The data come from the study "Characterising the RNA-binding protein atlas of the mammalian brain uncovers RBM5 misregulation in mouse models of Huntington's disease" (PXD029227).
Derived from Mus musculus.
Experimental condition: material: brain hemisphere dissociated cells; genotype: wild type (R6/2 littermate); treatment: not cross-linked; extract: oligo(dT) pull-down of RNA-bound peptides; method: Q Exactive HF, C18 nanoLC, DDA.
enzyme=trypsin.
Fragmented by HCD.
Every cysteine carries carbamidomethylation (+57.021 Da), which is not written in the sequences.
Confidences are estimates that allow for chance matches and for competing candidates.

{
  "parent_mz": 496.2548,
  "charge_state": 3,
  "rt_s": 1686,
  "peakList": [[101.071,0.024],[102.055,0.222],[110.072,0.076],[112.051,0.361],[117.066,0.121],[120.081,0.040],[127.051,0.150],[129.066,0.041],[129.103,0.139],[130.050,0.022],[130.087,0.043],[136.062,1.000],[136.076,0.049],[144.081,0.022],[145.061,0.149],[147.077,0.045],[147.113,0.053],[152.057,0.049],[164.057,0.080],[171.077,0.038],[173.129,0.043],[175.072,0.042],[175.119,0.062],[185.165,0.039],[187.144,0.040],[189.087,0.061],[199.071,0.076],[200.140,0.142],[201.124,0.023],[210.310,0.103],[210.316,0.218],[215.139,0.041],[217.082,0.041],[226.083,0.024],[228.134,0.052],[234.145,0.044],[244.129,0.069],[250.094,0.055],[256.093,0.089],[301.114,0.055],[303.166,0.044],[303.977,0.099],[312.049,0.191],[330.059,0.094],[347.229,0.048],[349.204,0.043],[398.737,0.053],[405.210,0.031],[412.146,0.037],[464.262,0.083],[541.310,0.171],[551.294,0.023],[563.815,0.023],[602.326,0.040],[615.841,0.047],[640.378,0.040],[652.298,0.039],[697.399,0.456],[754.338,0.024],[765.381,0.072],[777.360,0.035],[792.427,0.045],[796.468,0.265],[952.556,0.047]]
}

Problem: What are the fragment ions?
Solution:
147.113 → y1
234.145 → y2
347.229 → y3
541.310 → y5
640.378 → y6
697.399 → y7
349.204 → y7 2+
796.468 → y8
398.737 → y8 2+
952.556 → y10
563.815 → y12 2+
145.061 → b2
129.103 → y1-H2O
130.087 → y1-NH3
127.051 → b2-H2O
256.093 → b3-H2O
117.066 → a2
244.129 → internal SGV
102.055 → Imm-E
110.072 → Imm-H

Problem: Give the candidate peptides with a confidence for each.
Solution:
- GSESSSGVVGVGHLSK (near certain, 99%)

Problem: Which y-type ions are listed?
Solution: y1, y2, y3, y5, y6, y7, y8, y10 and y12.